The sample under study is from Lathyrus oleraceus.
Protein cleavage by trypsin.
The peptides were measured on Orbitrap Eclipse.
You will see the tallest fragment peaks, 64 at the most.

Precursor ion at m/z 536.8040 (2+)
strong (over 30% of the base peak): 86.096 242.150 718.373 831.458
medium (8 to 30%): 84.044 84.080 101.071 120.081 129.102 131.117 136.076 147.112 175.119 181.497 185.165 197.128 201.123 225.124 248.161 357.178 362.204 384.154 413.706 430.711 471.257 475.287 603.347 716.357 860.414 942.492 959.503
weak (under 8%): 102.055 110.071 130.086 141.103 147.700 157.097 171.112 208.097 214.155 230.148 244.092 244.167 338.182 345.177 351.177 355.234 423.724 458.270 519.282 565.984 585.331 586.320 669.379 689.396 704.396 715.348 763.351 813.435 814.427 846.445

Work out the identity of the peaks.
86.096  L/I immonium
831.458  y7
242.150  b2
718.373  y6
471.257  y8-18(2+)
129.102  y1-18
942.492  y8-17
225.124  b2-17
603.347  y5
362.204  y3
84.080  K-17 immonium
357.178  internal QLD
475.287  y4
84.044  Q-17 immonium
147.112  y1
248.161  y2
101.071  Q immonium
214.155  a2
586.320  y5-17
130.086  y1-17
351.177  y6-17(2+)
814.427  y7-17
345.177  y3-17
585.331  y5-18
244.092  internal DQ
355.234  b3
230.148  y2-18

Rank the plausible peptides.
IQLDQLNTK, probability 99%